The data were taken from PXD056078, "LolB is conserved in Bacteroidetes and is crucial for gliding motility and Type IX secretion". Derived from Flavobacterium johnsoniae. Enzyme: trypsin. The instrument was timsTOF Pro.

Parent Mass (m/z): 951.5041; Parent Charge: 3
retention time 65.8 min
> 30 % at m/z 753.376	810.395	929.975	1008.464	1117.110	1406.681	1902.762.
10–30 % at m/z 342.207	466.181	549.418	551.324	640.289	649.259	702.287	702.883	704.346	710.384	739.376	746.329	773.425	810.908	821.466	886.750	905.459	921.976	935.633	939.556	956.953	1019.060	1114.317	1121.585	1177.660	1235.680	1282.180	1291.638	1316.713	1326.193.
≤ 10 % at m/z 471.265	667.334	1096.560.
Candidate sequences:
* NDFIHFYQLIDVLIIDDVQFLSGK - 60%
* something else - 40%
Precursor neutral mass: 2851.490 Da
Peak identities: 551.324 y5 | 753.376 b12^2 | 1121.585 y10 | 1291.638 b10 | 1406.681 b11